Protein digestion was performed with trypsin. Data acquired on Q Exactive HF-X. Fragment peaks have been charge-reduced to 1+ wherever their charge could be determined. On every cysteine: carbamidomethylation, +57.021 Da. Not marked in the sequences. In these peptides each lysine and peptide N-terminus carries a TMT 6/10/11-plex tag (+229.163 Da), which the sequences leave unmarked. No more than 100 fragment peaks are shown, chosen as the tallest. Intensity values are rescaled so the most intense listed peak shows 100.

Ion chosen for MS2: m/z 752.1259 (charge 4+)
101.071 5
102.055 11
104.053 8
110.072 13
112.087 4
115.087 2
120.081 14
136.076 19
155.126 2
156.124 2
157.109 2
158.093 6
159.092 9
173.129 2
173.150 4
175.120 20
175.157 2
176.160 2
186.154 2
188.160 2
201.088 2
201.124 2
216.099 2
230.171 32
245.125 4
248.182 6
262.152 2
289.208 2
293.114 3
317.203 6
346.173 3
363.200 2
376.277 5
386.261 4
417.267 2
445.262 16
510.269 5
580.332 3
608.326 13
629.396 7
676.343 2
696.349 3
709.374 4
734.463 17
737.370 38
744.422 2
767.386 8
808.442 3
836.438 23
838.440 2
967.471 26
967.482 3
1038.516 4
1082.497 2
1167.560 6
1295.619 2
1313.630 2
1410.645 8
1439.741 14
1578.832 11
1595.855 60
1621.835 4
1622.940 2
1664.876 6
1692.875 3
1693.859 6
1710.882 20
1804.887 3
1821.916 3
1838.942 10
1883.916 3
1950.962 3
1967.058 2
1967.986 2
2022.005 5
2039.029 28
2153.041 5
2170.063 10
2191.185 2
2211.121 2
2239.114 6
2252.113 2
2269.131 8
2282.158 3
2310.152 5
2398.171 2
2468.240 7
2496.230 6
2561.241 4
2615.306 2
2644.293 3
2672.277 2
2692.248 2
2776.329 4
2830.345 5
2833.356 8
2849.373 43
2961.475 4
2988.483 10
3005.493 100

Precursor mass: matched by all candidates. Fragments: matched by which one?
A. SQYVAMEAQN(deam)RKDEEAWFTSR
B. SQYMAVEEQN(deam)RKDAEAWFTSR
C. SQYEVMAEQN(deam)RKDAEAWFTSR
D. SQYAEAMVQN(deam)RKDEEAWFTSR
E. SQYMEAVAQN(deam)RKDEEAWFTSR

The answer is C. Matched b and y ion counts: 16 for A, 26 for B, 30 for C, 14 for D and 16 for E.

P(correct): 0.99
Fragment matches: 175.120: y(1)+, 262.152: y(2)+, 363.200: y(3)+, 510.269: y(4)+, 696.349: y(5)+, 767.386: y(6)+, 1082.497: y(9)+, 1439.741: y(10)+, 1595.855: y(11)+, 1710.882: y(12)+, 1838.942: y(13)+, 1967.986: y(14)+, 2170.063: y(16)+, 2269.131: y(17)+, 2398.171: y(18)+, 2561.241: y(19)+, 317.203: b(1)+, 445.262: b(2)+, 608.326: b(3)+, 737.370: b(4)+, 836.438: b(5)+, 967.471: b(6)+, 1038.516: b(7)+, 1167.560: b(8)+, 1295.619: b(9)+, 1410.645: b(10)+, 2039.029: b(13)+, 2239.114: b(15)+, 2310.152: b(16)+, 2496.230: b(17)+, 157.109: y(1)-H2O+, 158.093: y(1)-NH3+, 245.125: y(2)-NH3+, 346.173: y(3)-NH3+, 1578.832: y(11)-NH3+, 1692.875: y(12)-H2O+, 1693.859: y(12)-NH3+, 1821.916: y(13)-NH3+, 1950.962: y(14)-NH3+, 2153.041: y(16)-NH3+, 2252.113: y(17)-NH3+, 2672.277: y(20)-NH3+, 2022.005: b(13)-NH3+, 1313.630: b(18)-NH3++, 289.208: a(1)+, 417.267: a(2)+, 580.332: a(3)+, 709.374: a(4)+, 808.442: a(5)+, 2211.121: a(15)+, 2282.158: a(16)+, 2468.240: a(17)+, 3005.493: parent+, 201.088: internal-AE, 293.114: internal-YE, 629.396: internal-N(deam)RK, 744.422: internal-N(deam)RKD, 101.071: imm Q, 102.055: imm E, 104.053: imm M, 112.087: imm R-NH3, 120.081: imm F, 136.076: imm Y, 159.092: imm W, 230.171: cleaved tag